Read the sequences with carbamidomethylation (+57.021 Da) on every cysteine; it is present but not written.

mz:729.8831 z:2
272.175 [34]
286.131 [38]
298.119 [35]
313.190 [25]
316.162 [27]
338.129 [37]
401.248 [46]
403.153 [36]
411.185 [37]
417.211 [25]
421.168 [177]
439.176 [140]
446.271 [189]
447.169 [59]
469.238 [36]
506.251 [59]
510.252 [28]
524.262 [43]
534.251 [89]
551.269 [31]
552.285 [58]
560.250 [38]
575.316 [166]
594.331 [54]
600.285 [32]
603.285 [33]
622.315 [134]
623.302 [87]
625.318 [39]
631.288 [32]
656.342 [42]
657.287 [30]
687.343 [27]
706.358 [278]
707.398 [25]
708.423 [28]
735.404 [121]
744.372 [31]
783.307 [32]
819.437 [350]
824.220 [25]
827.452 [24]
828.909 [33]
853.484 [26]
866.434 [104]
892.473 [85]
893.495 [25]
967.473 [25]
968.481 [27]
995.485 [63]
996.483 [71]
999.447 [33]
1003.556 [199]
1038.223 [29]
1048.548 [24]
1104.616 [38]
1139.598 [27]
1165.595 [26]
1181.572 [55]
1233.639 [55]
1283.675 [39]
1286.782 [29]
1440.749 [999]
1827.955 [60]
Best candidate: QPETLAIMEWLK
Reliability: 0.99
Chemical formula: C67H107N15O19S; Theoretical neutral mass: 1457.7588 Da; Precursor error: -4.9 ppm; Explained intensity: 45%; Cleavages seen: 7 of 11; Protein: Carboxypeptidase M (Cpm, Q80V42); Protein positions: 168-179; Organism: Mus musculus; Observed mass: 1457.752 Da
Interpreted peaks: b3-17 = 338.13; b4-17 = 439.18; y3 = 446.27; int. MEW = 447.17; b5-18 = 551.27; int. IMEW = 560.25; y4 = 575.32; b6-18 = 622.32; b6-17 = 623.30; y5 = 706.36; b7-18 = 735.40; y6 = 819.44; b8-18 = 866.43; b9-18 = 995.49; b9-17 = 996.48; y8 = 1003.56; y9 = 1104.62; b10-18 = 1181.57; y10 = 1233.64

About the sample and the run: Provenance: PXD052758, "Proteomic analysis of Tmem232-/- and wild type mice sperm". The specimen is from Mus musculus. Experimental condition: material: sperm from caudal epididymis; time: 8 weeks old; multiplexed genotypes: Tmem232 knockout and wild type. Proteolysis: trypsin. The measurements were made on timsTOF Pro. Fragments with a clear isotope pattern were recalculated as singly charged ions.